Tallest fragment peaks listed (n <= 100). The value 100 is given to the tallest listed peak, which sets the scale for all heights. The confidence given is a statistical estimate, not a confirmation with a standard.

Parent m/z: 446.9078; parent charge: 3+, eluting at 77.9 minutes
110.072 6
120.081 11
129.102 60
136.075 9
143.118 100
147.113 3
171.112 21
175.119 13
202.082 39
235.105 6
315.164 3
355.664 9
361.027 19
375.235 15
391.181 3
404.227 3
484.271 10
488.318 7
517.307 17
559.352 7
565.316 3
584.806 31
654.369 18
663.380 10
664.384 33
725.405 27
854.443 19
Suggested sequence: AVSNLEAHLQTR, firm, 99%
PTMs: none
Elemental formula: C56H95N19O19
Backbone bonds with an ion: 8 of 11
Source protein: LysR family transcriptional regulator (PP_1262, Q88NF0)
Protein positions: 36-47
Annotated peaks: 110.072 [immonium H]; 143.118 [a2]; 171.112 [b2]; 175.119 [y1]; 202.082 [internal SN]; 315.164 [internal SNL]; 404.227 [y3]; 484.271 [y8++]; 517.307 [y4]; 584.806 [y10++]; 654.369 [y5]; 725.405 [y6]; 854.443 [y7]

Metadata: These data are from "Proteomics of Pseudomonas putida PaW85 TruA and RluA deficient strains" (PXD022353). The sample under study is from Pseudomonas putida KT2440. Sample details: strain: PaW85 (KT2440 isogenic); material: whole cells; genotype: wild type; medium: M9 glucose + casamino acids; time: mid-log phase. Peptides were produced with trypsin as the protease. Measurements were performed with LTQ Orbitrap XL as the instrument.